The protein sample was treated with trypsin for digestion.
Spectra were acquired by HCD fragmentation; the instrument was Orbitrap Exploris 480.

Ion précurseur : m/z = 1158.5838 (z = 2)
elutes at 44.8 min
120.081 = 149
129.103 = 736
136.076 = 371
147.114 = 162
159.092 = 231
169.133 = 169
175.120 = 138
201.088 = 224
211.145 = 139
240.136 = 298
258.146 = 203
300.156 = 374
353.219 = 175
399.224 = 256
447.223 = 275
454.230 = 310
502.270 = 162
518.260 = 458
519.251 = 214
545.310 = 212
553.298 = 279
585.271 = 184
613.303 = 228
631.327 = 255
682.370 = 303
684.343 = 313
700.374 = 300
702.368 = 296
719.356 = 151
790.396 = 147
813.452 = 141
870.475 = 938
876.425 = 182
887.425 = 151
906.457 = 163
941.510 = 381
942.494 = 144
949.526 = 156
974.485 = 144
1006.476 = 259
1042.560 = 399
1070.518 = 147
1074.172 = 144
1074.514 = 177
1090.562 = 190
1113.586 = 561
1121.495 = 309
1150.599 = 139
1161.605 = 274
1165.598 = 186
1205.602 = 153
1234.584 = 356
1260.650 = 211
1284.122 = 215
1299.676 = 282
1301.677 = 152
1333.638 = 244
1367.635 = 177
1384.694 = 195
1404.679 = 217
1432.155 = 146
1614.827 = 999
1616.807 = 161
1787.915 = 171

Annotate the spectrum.
129.103 [y1-H2O]; 147.114 [y1]; 201.088 [b2]; 300.156 [b3]; 353.219 [APIA internal]; 399.224 [b4]; 519.251 [y5]; 613.303 [b6-H2O]; 684.343 [b7-H2O]; 719.356 [y7]; 790.396 [y8]; 1006.476 [y10]; 1121.495 [y11]; 1234.584 [y12]; 1333.638 [y13]; 1404.679 [y14]; 1614.827 [y16]

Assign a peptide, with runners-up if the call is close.
EAVVMTAPIAVLDSEASLDAADK
Assignment confidence: 99%

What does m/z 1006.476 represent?
That peak, m/z 1006.476, is y10: the last 10 residues (SEASLDAADK), charge 1+.

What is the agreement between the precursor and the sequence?
Referenced to the computed m/z of 1158.5856, the error is -1.6 ppm.

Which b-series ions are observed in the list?
b2, b3 and b4.